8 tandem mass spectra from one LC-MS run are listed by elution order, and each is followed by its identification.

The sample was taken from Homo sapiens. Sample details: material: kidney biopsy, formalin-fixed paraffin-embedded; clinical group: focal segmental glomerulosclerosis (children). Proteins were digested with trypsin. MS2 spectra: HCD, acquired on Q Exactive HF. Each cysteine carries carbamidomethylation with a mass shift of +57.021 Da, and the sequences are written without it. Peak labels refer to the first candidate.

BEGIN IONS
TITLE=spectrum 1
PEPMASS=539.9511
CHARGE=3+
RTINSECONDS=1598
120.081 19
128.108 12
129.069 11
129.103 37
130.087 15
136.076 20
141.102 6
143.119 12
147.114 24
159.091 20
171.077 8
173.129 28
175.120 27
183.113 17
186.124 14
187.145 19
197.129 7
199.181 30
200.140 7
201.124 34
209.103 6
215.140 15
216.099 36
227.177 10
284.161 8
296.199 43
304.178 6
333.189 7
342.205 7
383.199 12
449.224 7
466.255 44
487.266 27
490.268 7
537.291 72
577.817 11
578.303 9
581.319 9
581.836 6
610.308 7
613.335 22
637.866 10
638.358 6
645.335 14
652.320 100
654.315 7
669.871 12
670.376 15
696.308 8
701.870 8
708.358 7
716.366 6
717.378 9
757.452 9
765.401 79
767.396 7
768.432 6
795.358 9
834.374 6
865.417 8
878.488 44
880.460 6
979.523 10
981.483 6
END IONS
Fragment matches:
| m/z | ion |
|---|---|
| 147.11 | y_1 +K |
| 333.19 | y_2 +W |
| 487.27 | y_4 +PG |
| 768.43 | y_7 +PAL |
| 645.34 | y_11++ |
| 701.87 | y_12++ +L |
| 216.10 | b_2 +TN |
| 129.10 | y_1-H2O |
| 130.09 | y_1-NH3 |
| 669.87 | y_12-CH4SO++ |
| 383.20 | b_4-NH3 |
| 159.09 | Imm-W |
| 670.38 | y_12-CH4SO++ iso1 |
Matches: {"TNLAM(ox)M(ox)RPALPGWK": "high"}
PTMs: oxidation on M5 and oxidation on M6; Elemental formula: C71H116N20O19S2; Monoisotopic mass: 1616.8167 Da; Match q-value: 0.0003; Residues the ladder does not order: T1-N2, A4-R7, P8-L10, P11-G12

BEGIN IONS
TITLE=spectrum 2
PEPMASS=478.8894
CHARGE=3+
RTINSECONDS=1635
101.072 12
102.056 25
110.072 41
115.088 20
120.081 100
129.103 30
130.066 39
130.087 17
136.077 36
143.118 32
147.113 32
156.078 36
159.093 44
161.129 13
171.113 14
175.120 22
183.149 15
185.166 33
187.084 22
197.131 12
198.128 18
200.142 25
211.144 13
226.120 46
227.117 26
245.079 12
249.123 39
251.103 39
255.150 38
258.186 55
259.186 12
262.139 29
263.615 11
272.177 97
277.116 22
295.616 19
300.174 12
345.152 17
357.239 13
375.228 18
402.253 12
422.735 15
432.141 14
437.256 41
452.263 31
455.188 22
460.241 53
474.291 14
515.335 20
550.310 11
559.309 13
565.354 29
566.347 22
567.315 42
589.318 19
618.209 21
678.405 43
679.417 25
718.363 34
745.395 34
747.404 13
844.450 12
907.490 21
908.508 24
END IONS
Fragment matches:
| m/z | ion |
|---|---|
| 147.11 | y_1 +K |
| 262.14 | y_2 +D |
| 375.23 | y_3 +L |
| 474.29 | y_4 +V |
| 589.32 | y_5 +D |
| 718.36 | y_6 +E |
| 432.14 | b_3 +M(ox)HM(ox) |
| 618.21 | b_4 +W |
| 129.10 | y_1-H2O |
| 130.09 | y_1-NH3 |
| 102.06 | Imm-E |
| 110.07 | Imm-H |
| 159.09 | Imm-W |
Matches: {"M(ox)HM(ox)WVEDVLDK": "very high"}
PTMs: oxidation on M1 and oxidation on M3; Elemental formula: C62H95N15O20S2; Monoisotopic mass: 1433.6319 Da; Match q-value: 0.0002; Residues the ladder does not order: M1-M3

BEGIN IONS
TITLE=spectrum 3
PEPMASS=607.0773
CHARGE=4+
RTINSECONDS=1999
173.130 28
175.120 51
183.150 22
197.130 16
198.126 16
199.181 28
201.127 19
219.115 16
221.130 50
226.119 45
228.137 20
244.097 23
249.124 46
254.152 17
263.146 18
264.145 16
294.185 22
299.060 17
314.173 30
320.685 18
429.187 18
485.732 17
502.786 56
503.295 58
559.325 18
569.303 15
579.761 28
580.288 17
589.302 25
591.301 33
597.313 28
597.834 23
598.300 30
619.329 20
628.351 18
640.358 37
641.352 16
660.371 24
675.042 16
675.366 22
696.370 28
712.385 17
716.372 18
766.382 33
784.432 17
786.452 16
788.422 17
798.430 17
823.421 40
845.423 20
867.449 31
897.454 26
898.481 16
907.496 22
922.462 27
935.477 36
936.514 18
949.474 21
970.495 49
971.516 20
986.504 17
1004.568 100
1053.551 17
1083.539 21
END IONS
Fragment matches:
| m/z | ion |
|---|---|
| 175.12 | y_1 +R |
| 503.30 | y_4 +SLQ |
| 640.36 | y_5 +H |
| 320.69 | y_5++ |
| 907.50 | y_8 +GPL |
| 1004.57 | y_9 +P |
| 502.79 | y_9++ |
| 559.33 | y_10++ +L |
| 597.31 | y_16+++ |
| 696.37 | y_19+++ +PAE |
| 986.50 | y_18-H2O++ |
| 1053.55 | b_20-NH3++ |
| 183.15 | a_2 |
Matches: {"LPQPAESSTHM(ox)LLPGPLHSLQR": "high"}
PTMs: oxidation on M11; Elemental formula: C106H173N31O32S; Monoisotopic mass: 2424.2584 Da; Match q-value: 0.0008; Residues the ladder does not order: L1-Q3, P4-E6, S7-L12, G15-L17, S19-Q21

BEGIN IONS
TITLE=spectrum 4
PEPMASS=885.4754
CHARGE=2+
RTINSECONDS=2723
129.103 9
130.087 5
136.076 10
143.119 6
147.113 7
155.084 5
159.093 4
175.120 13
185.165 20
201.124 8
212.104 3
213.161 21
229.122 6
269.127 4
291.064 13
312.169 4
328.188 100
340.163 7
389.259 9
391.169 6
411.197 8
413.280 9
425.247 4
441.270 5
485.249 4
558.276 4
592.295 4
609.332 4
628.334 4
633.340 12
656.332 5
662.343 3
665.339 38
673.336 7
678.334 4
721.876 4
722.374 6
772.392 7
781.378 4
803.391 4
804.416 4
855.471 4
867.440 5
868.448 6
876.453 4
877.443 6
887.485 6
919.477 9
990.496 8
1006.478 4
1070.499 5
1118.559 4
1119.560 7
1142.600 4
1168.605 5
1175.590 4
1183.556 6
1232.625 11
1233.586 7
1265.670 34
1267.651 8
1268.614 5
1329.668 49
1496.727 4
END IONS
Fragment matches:
| m/z | ion |
|---|---|
| 147.11 | y_1 +K |
| 673.34 | y_5 |
| 772.39 | y_6 +V |
| 919.48 | y_7 +F |
| 990.50 | y_8 +A |
| 1118.56 | y_10 +GA |
| 1175.59 | y_11 +G |
| 1232.63 | y_12 +G |
| 1329.67 | y_13 +P |
| 665.34 | y_13++ |
| 721.88 | y_14++ +L |
| 213.16 | b_2 +VI |
| 328.19 | b_3 +D |
| 441.27 | b_4 +L |
| 129.10 | y_1-H2O |
| 130.09 | y_1-NH3 |
| 855.47 | y_7-CH4SO |
| 1265.67 | y_13-CH4SO |
| 633.34 | y_13-CH4SO++ |
| 656.33 | y_13-H2O++ |
| 185.17 | a_2 |
| 876.45 | precursor-H2O++ |
| 155.08 | int(PG) |
| 212.10 | int(PGG) |
| 269.13 | int(PGGG) |
| 340.16 | int(PGGGA) |
| 411.20 | int(PGGGAA) |
| 722.37 | y_14++ iso1 |
Matches: {"VIDLPGGGAAFVM(ox)EHLK": "very high"}
PTMs: oxidation on M13; Elemental formula: C80H128N20O23S; Monoisotopic mass: 1768.9182 Da; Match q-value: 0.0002; Residues the ladder does not order: V1-I2, G8-A9, M13-L16

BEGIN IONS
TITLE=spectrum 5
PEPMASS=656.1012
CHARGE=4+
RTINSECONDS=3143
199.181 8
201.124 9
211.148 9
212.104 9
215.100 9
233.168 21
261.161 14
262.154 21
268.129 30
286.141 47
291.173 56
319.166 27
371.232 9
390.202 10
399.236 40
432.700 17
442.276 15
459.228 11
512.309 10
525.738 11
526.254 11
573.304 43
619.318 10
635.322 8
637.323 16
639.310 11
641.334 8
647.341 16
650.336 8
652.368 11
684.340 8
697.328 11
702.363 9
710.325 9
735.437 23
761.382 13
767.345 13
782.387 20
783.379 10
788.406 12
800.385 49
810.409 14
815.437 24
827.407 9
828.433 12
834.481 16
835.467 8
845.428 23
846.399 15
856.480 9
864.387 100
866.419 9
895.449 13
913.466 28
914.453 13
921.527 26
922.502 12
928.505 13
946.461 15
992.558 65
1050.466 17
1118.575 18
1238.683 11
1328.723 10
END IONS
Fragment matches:
| m/z | ion |
|---|---|
| 573.30 | y_5 |
| 845.43 | y_8 +GSQ |
| 946.46 | y_9 +T |
| 286.14 | b_3 +VGE |
| 1118.58 | b_11 |
| 1328.72 | b_13 +PL |
| 459.23 | y_4-NH3 |
| 684.34 | y_6-NH3 |
| 827.41 | y_8-H2O |
| 268.13 | b_3-H2O |
Matches: {"VGEALVSHPEVPLISFTGSQPTAER": "high"}
PTMs: none; Elemental formula: C116H185N31O38; Monoisotopic mass: 2620.3497 Da; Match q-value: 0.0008; Residues the ladder does not order: V1-E3, A4-V11, P12-L13, I14-F16, G18-Q20, P21-R25

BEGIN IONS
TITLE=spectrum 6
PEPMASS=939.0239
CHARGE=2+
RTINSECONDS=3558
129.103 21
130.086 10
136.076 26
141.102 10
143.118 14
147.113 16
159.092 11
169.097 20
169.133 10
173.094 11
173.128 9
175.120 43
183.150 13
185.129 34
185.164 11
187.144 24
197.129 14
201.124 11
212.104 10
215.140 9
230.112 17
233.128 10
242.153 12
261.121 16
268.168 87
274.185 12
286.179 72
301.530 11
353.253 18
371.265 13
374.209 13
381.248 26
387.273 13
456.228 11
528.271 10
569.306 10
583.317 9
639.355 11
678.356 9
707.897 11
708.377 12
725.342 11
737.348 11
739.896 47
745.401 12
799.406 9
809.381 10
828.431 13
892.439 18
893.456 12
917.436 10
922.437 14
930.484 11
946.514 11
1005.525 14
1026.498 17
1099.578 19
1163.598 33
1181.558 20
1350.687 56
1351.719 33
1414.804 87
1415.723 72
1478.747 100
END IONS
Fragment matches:
| m/z | ion |
|---|---|
| 175.12 | y_1 +R |
| 892.44 | y_7 |
| 1005.53 | y_8 +I |
| 1163.60 | y_10 +GT |
| 1478.75 | y_13 +PAF |
| 739.90 | y_13++ |
| 185.13 | b_2 +IA |
| 286.18 | b_3 +T |
| 268.17 | b_3-H2O |
| 381.25 | b_4-H2O |
| 930.48 | precursor-NH3++ |
Matches: {"IATIPAFGTIM(ox)ETVIQR": "high"}
PTMs: oxidation on M11; Elemental formula: C84H141N21O25S; Monoisotopic mass: 1876.0128 Da; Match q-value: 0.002; Residues the ladder does not order: I1-A2, P5-F7, G8-T9, M11-Q16

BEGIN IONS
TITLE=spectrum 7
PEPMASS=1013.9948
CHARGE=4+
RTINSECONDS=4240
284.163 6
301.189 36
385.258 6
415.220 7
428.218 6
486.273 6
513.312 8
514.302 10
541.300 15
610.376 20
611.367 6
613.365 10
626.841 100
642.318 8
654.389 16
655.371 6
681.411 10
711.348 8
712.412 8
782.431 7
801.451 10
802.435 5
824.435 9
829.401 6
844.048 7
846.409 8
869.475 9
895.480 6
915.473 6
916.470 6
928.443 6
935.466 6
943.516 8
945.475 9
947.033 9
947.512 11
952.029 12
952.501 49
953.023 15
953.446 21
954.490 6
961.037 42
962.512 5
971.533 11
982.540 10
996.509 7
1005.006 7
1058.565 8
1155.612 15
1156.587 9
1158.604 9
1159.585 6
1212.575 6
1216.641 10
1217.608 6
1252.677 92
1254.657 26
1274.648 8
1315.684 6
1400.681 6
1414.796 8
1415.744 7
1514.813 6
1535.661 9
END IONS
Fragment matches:
| m/z | ion |
|---|---|
| 301.19 | y_3 +PGK |
| 971.53 | y_9 |
| 486.27 | y_9++ |
| 1058.57 | y_10 +S |
| 1155.61 | y_11 +P |
| 1252.68 | y_12 +P |
| 626.84 | y_12++ |
| 284.16 | b_3 +SPV |
| 428.22 | b_5 +SG |
| 541.30 | b_6 +I |
| 654.39 | b_7 +L |
| 801.45 | b_8 +F |
| 1158.60 | b_11 +NNE |
| 1535.66 | b_14 +M(ox)DD |
| 642.32 | int(PSITNE) |
Matches: {"SPVSGILFNNEM(ox)DDFSSPSITNEFGVPPSPANFIQPGK": "high"}
PTMs: oxidation on M12; Elemental formula: C181H270N44O60S; Monoisotopic mass: 4051.9150 Da; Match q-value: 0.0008; Residues the ladder does not order: S1-V3, S4-G5, N9-E11, M12-D14, F15-V26, P30-Q35, P36-K38

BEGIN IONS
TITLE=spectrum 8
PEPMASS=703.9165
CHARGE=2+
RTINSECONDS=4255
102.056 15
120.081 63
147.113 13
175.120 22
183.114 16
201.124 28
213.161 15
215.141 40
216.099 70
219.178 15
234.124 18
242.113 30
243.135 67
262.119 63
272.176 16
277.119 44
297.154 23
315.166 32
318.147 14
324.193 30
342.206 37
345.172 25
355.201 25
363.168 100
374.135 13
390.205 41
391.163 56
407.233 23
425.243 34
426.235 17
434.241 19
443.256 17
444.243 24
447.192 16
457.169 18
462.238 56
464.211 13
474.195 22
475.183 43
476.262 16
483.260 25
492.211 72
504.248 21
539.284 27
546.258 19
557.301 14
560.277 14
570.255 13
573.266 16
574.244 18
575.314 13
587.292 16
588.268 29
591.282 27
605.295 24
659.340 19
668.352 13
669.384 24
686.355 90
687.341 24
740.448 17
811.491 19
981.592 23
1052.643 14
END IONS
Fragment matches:
| m/z | ion |
|---|---|
| 175.12 | y_1 +R |
| 272.18 | y_2 +P |
| 740.45 | y_7 |
| 811.49 | y_8 +A |
| 981.59 | y_10 +GL |
| 242.11 | b_3 +(ac)-AGA |
| 355.20 | b_4 +L |
| 426.24 | b_5 +A |
| 483.26 | b_6 +G |
Matches: {"(ac)-AGALAGLAAGLQVPR": "high"}
PTMs: acetylation on the N-terminus; Elemental formula: C62H107N19O18; Monoisotopic mass: 1405.8041 Da; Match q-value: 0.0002; Residues the ladder does not order: A1-A3, A9-V13